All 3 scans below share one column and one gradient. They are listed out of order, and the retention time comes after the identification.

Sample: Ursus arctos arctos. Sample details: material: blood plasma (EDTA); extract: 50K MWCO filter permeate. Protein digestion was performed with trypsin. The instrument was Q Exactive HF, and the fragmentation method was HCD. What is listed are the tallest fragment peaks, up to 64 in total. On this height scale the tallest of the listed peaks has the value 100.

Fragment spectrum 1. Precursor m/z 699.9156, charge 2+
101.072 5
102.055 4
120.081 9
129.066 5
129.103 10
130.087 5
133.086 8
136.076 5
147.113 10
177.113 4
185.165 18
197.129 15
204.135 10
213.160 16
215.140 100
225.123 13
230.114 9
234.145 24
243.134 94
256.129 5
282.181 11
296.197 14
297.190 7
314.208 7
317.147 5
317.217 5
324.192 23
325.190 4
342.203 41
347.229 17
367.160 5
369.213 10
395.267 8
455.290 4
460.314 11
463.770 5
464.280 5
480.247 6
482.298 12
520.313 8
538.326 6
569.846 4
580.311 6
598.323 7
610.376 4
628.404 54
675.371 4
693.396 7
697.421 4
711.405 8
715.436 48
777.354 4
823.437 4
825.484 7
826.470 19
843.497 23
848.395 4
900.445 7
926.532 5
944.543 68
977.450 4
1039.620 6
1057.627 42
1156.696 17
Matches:
1) EIVLTQSPALLSK (99%)
Explained peaks: 215.14 (a2), 243.13 (b2), 944.54 (y9), 628.40 (y6), 715.44 (y7), 1057.63 (y10), 342.20 (b3), 234.15 (y2), 843.50 (y8), 324.19 (b3-H2O), 826.47 (y8-NH3), 185.17 (int IV-CO), 347.23 (y3), 1156.70 (y11), 213.16 (int IV), 225.12 (b2-H2O), 482.30 (int PALLS), 460.31 (y4), 282.18 (int PAL), 129.10 (y1-H2O), 147.11 (y1), 369.21 (int SPAL), 230.11 (int TQ), 395.27 (int PALL), 520.31 (y10-H2O 2+), 825.48 (y8-H2O), 314.21 (a3), 538.33 (b5-H2O), 1039.62 (y10-H2O), 101.07 (imm Q), 130.09 (y1-NH3), 926.53 (y9-H2O), 256.13 (int SPA), 463.77 (y9-H2O 2+), 317.15 (int TQS), 455.29 (b4), 697.42 (y7-H2O), 569.85 (y11-H2O 2+), 102.06 (a1)
tR = 30.9 min

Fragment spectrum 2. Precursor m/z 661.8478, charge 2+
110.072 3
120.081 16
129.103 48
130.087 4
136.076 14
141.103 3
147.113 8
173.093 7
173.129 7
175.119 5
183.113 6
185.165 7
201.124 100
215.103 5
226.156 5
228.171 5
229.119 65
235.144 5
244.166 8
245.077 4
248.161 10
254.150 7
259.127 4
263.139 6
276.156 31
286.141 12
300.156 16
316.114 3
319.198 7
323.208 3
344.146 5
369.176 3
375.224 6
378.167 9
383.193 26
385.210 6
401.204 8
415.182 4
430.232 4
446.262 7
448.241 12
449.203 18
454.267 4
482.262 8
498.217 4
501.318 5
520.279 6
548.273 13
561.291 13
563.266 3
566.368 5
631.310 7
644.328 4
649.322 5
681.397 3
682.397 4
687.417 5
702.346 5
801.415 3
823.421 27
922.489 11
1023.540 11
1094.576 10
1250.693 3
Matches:
1) DLATVYVDAVKE (99%)
Explained peaks: 201.12 (a2), 229.12 (b2), 276.16 (y2), 823.42 (y7), 383.19 (b4-H2O), 449.20 (int YVDA), 300.16 (b3), 136.08 (imm Y), 561.29 (y5), 286.14 (int VDA), 1023.54 (y9), 922.49 (y8), 1094.58 (y10), 378.17 (int YVD), 482.26 (b5-H2O), 401.20 (b4), 446.26 (y4), 173.09 (int AT), 263.14 (int VY), 385.21 (int VDAV), 375.22 (y3), 215.10 (int VD), 235.14 (int VY-CO), 228.17 (int VK), 259.13 (y2-NH3)
tR = 33.6 min

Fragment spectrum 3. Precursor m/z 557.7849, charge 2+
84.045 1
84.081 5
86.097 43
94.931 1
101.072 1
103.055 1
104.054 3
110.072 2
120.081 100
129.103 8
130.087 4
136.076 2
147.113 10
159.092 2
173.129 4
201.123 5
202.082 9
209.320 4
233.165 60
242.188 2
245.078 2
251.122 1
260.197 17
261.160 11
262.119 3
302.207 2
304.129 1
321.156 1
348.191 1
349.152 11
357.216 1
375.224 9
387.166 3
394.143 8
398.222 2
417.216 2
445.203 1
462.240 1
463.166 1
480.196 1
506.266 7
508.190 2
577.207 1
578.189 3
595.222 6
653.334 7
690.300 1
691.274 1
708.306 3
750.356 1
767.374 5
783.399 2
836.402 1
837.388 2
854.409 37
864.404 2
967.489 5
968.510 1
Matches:
1) FLSNFMDLK (99%)
Explained peaks: 120.08 (imm F), 233.17 (a2), 86.10 (imm L/I), 854.41 (y7), 260.20 (y2), 349.15 (int SNF), 261.16 (b2), 147.11 (y1), 202.08 (int SN), 375.22 (y3), 394.14 (int FMD), 129.10 (y1-H2O), 506.27 (y4), 653.33 (y5), 767.37 (y6), 201.12 (int LS), 84.08 (imm K-NH3), 967.49 (y8), 130.09 (y1-NH3), 173.13 (int LS-CO), 262.12 (int NF), 104.05 (imm M), 242.19 (y2-H2O), 508.19 (int NFMD), 837.39 (y7-NH3), 836.40 (y7-H2O), 357.22 (y3-H2O), 750.36 (y6-NH3), 348.19 (b3), 462.24 (b4)
tR = 34.5 min